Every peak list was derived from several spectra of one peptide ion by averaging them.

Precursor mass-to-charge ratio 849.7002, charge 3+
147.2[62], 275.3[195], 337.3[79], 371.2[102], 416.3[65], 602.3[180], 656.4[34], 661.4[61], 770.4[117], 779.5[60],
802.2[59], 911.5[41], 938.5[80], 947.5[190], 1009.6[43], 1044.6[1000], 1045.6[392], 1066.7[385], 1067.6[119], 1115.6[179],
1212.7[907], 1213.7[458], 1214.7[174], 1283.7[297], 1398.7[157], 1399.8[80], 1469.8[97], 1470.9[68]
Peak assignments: 1044.6: y9, 1212.7: y11, 1213.7: y11+i, 1045.6: y9+i, 1066.7: y20^2, 1283.7: y12, 275.3: y2, 947.5: y8, 1115.6: y10, 1398.7: y13, 1469.8: y14, 1399.8: y13+i, 1470.9: y14+i, 416.3: b5, 147.2: y1, 779.5: y6
Possible peptides:
1. GASAETEDADMADAPAPAPMEEDKK | strong
PTMs: none; Theoretical neutral mass: 2546.0789 Da; Share of listed intensity explained: 81%; Bond coverage: 11 of 24; Stretches of unproven order: G1-E5, T6-M11, A18-P19, M20-D23

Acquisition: The sample originates from Zea mays. Ion dissociation was performed by HCD. Fragment masses are of low resolution, good to about 0.5 m/z.